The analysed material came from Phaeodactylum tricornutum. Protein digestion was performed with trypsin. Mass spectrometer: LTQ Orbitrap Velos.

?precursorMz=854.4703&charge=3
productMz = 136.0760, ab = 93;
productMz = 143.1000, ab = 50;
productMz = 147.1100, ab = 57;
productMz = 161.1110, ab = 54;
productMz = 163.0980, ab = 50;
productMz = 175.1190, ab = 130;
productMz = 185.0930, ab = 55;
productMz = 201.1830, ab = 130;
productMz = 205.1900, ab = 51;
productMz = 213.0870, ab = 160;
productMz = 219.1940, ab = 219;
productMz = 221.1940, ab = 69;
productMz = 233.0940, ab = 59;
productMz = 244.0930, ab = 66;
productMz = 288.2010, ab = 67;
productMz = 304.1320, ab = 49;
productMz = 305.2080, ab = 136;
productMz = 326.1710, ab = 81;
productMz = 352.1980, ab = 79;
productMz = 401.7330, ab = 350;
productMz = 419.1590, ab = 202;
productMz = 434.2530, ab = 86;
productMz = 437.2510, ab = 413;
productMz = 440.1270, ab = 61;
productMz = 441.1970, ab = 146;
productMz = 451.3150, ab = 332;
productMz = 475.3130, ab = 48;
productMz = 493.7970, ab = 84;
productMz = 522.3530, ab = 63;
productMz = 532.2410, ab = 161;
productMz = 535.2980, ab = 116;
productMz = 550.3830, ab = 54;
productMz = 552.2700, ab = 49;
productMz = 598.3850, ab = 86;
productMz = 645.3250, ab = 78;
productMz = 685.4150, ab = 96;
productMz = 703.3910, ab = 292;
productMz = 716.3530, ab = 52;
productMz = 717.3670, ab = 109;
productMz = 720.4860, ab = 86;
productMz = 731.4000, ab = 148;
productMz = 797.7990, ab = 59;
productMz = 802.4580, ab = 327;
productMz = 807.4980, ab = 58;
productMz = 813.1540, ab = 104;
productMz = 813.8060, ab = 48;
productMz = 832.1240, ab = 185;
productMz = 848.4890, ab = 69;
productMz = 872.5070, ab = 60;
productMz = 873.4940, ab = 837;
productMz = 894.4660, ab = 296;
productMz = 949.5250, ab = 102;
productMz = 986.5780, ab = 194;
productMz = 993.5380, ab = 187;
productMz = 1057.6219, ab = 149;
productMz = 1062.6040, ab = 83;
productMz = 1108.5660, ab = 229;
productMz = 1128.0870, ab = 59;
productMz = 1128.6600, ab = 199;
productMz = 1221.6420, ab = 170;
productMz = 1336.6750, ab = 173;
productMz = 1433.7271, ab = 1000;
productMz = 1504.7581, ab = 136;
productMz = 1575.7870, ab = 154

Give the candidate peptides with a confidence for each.
[iTRAQ8plex]-ETPAVAIAAPDIDVYSNEILR
Est. probability: 0.90
Other candidates: none close

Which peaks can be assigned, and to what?
immonium Y = 136.0760 | y1 = 175.1190 | int. PD-CO = 185.0930 | int. PD = 213.0870 | int. NE = 244.0930 | y2 = 288.2010 | int. PDI = 326.1710 | b1 = 434.2530 | int. PDID = 441.1970 | b2 = 535.2980 | b4 = 703.3910 | y12^2 = 717.3670 | y6 = 731.4000 | b5 = 802.4580 | b6 = 873.4940 | y7 = 894.4660 | b7 = 986.5780 | y8 = 993.5380 | b8 = 1057.6219 | y9 = 1108.5660 | b9 = 1128.6600 | y10 = 1221.6420 | y11 = 1336.6750 | y12 = 1433.7271 | y13 = 1504.7581 | y14 = 1575.7870

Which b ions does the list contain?
b1, b2, b4, b5, b6, b7, b8 and b9.

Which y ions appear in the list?
y1, y2, y6, y7, y8, y9, y10, y11, y12, y13 and y14.

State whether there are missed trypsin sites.
Count: 0.

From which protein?
Uncharacterized protein (PTTT1_LOCUS22946, A0A8J9SW11), residues 6 to 26.